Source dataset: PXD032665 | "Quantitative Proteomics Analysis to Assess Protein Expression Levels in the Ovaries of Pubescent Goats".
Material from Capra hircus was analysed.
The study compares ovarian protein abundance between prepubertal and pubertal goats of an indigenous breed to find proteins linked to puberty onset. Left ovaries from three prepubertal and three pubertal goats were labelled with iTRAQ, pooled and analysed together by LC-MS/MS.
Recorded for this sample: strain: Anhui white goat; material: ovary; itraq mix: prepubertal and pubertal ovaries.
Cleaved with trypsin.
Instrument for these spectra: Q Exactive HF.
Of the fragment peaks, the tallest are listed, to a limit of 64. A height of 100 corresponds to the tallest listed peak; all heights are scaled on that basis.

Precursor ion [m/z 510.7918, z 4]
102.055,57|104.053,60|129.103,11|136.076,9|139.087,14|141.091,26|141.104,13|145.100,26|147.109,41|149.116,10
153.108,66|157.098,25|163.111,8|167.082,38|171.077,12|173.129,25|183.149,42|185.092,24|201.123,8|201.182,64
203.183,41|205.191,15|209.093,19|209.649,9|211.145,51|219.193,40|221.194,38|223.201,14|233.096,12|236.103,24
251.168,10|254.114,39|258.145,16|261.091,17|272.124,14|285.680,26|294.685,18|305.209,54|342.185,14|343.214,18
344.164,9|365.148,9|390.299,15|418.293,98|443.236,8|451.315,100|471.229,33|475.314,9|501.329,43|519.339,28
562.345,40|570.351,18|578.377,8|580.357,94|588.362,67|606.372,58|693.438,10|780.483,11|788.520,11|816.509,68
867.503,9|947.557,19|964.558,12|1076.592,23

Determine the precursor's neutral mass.
Multiplying (m/z − 1.00728) by 4 gives a neutral mass of 2039.138 Da.

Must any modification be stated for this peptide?
Modified: yes (an iTRAQ 8-plex tag on the N-terminus and an iTRAQ 8-plex tag on K13).

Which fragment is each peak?
451.315 -> y1 +K(itraq8), 580.357 -> y2 +E, 693.438 -> y3 +I, 780.483 -> y4 +S, 867.503 -> y5 +S, 964.558 -> y6 +P, 418.293 -> b1 +(itraq8)-I, 519.339 -> b2 +T, 606.372 -> b3 +S, 816.509 -> b5 +PL, 947.557 -> b6 +M, 1076.592 -> b7 +E, 562.345 -> y2-H2O, 501.329 -> b2-H2O, 588.362 -> b3-H2O, 390.299 -> a1, 578.377 -> a3, 157.098 -> internal SP-CO, 167.082 -> internal SP-H2O, 173.129 -> internal SI-CO, 183.149 -> internal PL-CO, 185.092 -> internal SP, 201.123 -> internal SI, 211.145 -> internal PL, 233.096 -> internal ME-CO, 254.114 -> internal PSS-H2O, 261.091 -> internal ME, 272.124 -> internal PSS, 342.185 -> internal PLM, 102.055 -> imm(E), 104.053 -> imm(M), 305.209 -> intact tag

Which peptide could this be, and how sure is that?
1. (itraq8)-ITSPLMEPSSIEK(itraq8), 99%

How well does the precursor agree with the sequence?
Calculated m/z 510.7931 implies an error of -2.6 ppm.

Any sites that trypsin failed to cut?
No missed sites.

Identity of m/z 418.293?
The ion observed at m/z 418.293 is b1. It represents the first residue (I), charge 1+.